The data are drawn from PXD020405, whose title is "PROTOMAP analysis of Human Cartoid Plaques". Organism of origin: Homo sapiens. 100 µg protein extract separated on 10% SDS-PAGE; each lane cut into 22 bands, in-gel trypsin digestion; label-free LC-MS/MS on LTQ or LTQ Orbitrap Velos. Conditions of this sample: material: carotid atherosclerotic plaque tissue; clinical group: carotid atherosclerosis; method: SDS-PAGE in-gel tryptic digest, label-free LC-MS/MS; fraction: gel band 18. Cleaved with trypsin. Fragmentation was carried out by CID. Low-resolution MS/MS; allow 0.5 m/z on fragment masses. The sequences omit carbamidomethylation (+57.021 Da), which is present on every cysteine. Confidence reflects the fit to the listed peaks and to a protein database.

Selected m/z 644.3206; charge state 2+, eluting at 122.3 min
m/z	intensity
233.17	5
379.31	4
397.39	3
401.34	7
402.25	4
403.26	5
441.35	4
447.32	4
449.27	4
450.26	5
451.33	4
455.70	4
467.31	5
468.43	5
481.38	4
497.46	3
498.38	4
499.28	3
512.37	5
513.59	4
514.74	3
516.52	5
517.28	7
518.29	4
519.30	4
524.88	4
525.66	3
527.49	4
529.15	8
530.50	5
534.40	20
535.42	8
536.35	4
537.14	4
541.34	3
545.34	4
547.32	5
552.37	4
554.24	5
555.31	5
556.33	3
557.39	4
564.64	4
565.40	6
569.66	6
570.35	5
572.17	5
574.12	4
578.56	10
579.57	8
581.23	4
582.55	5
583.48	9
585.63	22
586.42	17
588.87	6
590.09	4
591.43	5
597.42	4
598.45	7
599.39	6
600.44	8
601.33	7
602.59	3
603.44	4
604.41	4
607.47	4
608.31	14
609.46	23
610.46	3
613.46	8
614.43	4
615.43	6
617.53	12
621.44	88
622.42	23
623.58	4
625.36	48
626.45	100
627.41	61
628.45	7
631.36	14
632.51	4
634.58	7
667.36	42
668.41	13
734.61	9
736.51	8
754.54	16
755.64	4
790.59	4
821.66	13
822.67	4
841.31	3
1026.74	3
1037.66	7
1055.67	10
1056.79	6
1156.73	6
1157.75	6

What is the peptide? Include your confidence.
DSTYSLSSTLTL
Confidence: very high

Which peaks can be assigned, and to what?
621.44 → y6
667.36 → b6
622.42 → y6 isotope
534.40 → y5
754.54 → b7
821.66 → y8
668.41 → b6 isotope
1055.67 → b10
734.61 → y7
535.42 → y5 isotope
736.51 → b7-H2O
1037.66 → b10-H2O
1156.73 → b11
1056.79 → b10 isotope
467.31 → b4
554.24 → b5
233.17 → y2
755.64 → b7 isotope
449.27 → b4-H2O
447.32 → y4
822.67 → y8 isotope

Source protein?
Immunoglobulin kappa constant (IGKC, P01834), residues 63 to 74 (not unique: other genes encoding it, 1).

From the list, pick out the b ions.
b4, b5, b6, b7, b10 and b11.

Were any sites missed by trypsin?
None.